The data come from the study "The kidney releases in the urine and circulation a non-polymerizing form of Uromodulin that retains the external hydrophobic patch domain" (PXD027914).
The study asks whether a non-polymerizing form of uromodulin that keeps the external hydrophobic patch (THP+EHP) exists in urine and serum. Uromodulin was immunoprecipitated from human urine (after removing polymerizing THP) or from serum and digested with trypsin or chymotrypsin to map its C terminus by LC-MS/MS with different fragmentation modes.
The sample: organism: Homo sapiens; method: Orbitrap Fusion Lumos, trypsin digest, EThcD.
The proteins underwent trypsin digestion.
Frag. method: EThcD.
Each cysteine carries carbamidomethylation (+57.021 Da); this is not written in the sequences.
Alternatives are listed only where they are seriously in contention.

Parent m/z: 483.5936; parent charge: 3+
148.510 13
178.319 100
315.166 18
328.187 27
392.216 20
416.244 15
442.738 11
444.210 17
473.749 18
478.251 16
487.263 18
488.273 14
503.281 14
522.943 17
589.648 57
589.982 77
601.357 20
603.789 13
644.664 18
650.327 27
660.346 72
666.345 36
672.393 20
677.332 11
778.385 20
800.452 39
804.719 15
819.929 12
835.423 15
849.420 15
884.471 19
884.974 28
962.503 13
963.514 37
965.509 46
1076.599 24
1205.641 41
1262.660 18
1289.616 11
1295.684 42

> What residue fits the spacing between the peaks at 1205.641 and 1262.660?
For a gap of 57.019, the match is glycine (G), with residue mass 57.021.

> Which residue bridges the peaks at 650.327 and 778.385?
gap=128.058; residue=glutamine (Q); residue mass=128.059

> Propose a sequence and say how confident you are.
1. HHPVLAQYLEGGK (confidence 0.99)

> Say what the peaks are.
660.35 [c12²⁺], 1295.68 [z12], 1205.64 [c10], 800.45 [c7], 963.51 [c8], 666.35 [y6], 650.33 [z6], 328.19 [b6²⁺], 1076.60 [c9], 601.36 [c5], 672.39 [c6], 778.39 [z7], 392.22 [b7²⁺], 1262.66 [c11], 473.75 [b8²⁺], 487.26 [z5], 849.42 [z8], 488.27 [c4], 503.28 [y5], 962.50 [z9]

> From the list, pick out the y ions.
y5 and y6.

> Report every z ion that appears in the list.
z5, z6, z7, z8, z9 and z12.

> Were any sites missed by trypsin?
Count: 0.

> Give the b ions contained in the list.
b6, b7 and b8.